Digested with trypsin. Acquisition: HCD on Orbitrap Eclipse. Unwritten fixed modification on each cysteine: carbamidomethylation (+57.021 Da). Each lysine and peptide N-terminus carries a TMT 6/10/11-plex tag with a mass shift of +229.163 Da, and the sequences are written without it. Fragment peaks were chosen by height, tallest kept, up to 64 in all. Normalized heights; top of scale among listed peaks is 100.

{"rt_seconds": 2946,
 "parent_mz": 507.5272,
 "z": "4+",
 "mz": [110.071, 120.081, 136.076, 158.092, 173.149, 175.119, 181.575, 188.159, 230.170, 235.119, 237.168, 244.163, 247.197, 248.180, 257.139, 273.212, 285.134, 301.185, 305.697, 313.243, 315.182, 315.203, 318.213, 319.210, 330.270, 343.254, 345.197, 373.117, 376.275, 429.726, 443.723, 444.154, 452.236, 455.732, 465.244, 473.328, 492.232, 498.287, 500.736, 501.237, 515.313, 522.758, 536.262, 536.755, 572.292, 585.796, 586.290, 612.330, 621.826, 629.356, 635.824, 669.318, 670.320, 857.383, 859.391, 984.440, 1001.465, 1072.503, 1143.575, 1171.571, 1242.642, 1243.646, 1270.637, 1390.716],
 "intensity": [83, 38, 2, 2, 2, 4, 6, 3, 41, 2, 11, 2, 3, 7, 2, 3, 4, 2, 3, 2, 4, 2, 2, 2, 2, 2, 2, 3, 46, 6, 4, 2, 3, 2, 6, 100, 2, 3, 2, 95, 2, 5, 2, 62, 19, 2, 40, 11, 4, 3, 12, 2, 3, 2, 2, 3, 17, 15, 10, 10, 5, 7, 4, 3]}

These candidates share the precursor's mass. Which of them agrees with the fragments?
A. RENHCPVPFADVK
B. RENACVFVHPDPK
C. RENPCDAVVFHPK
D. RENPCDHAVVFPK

Option C, RENPCDAVVFHPK. Matched b and y ions: 4 for A, 6 for B, 16 for C and 9 for D.

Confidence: 99%
Fragment ions: 110.07 [immonium H]; 120.08 [immonium F]; 230.17 [tag ion]; 235.12 [int HP]; 237.17 [y2^2+]; 257.14 [int FH-CO]; 285.13 [int FH]; 305.70 [y3^2+]; 315.18 [b3^2+]; 373.12 [int PCD]; 376.28 [y1]; 443.72 [b5^2+]; 444.15 [int PCDA]; 473.33 [y2]; 492.23 [b6-H2O^2+]; 498.29 [b2-NH3]; 501.24 [b6^2+]; 515.31 [b2]; 536.76 [b7^2+]; 586.29 [b8^2+]; 612.33 [b3-NH3]; 629.36 [b3]; 635.82 [b9^2+]; 984.44 [b6-NH3]; 1001.47 [b6]; 1072.50 [b7]; 1143.58 [a8]; 1171.57 [b8]; 1242.64 [a9]; 1243.65 [a9 13C]; 1270.64 [b9]